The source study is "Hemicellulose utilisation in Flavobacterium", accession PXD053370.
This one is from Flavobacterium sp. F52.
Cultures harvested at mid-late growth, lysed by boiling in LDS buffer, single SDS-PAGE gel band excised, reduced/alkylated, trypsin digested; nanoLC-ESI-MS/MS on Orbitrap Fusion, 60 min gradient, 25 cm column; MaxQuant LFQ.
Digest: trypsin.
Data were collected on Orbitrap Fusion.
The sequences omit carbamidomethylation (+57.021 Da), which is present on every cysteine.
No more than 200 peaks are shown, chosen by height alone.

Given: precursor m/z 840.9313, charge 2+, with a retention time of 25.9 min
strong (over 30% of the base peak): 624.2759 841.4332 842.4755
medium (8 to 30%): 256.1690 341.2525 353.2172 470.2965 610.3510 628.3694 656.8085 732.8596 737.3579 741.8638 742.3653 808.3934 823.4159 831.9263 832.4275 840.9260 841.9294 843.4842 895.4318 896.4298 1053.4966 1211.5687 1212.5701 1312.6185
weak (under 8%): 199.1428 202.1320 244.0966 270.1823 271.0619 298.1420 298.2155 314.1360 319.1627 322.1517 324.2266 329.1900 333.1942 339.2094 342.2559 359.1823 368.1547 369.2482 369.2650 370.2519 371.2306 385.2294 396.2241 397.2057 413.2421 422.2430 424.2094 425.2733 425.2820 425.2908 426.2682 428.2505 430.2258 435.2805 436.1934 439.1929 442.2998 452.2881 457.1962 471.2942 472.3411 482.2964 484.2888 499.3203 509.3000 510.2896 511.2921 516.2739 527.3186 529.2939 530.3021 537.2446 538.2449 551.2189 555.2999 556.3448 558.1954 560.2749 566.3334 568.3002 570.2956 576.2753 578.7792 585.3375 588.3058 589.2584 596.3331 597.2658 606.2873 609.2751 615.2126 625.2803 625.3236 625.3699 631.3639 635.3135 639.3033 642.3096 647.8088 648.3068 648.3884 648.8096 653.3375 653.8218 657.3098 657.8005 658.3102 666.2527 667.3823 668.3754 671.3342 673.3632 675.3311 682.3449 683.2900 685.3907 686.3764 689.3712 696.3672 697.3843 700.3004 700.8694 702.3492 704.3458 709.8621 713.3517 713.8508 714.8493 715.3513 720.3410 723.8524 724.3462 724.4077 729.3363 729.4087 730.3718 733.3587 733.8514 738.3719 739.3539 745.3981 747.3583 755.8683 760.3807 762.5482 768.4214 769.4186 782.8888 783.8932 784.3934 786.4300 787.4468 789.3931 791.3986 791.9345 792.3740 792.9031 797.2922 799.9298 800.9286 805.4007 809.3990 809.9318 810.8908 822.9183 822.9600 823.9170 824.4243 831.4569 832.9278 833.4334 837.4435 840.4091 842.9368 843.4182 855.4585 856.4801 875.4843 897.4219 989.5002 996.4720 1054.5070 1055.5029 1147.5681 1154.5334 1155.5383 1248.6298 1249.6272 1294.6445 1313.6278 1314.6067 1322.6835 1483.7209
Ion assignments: prec-H2O++ 831.9263, y11 1211.5687, b5 470.2965, y14++ isotope 742.3653, prec-H2O++ isotope 832.4275, y11 isotope 1212.5701, y14++ 741.8638, y14-H2O++ 732.8596, y10 1154.5334, prec-H2O++ 2nd isotope 832.9278, y14-H2O++ isotope 733.3587, y15-NH3++ 782.8888, y15++ 791.3986, a5 442.2998, b12 isotope 1249.6272, y10 isotope 1155.5383, b6 527.3186, b5-H2O 452.2881, prec-H2O++ 3rd isotope 833.4334, b3 270.1823, y11++ 606.2873, b7-H2O 566.3334, b12 1248.6298, b2 199.1428
Shortlist:
- VVALSGGYSREEANTK, probability 90%
Modified residues: none
Chemical formula: C71H117N21O26
Theoretical neutral mass: 1679.8479 Da
Matched intensity: 17%
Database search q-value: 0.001
Neutral mass: 1679.848 Da
Order taken from the database: L4-S5, G7-E12, A13-K16